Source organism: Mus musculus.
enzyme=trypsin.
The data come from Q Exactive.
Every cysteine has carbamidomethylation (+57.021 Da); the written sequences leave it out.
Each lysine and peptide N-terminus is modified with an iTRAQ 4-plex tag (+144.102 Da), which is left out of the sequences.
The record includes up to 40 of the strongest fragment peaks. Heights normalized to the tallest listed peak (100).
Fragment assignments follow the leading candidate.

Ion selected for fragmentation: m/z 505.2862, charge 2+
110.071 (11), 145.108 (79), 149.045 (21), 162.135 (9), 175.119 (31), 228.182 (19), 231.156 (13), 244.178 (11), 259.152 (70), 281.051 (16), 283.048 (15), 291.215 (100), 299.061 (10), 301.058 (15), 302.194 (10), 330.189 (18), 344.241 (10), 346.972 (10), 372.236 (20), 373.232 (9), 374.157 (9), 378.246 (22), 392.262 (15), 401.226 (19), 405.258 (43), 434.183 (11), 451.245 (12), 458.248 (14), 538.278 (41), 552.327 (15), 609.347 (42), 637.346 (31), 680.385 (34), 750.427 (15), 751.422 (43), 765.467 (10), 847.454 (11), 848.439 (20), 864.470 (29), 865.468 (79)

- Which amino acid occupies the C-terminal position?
  Lysine, symbol K.

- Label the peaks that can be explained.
  * 291.215 = y1
* 405.258 = y2
* 552.327 = y3
* 609.347 = y4
* 680.385 = y5
* 751.422 = y6
* 259.152 = b1
* 330.189 = b2
* 401.226 = b3
* 458.248 = b4
* 231.156 = a1
* 302.194 = a2
* 373.232 = a3
* 145.108 = intact tag

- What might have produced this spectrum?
  NAAGFNK
Assignment confidence: very strong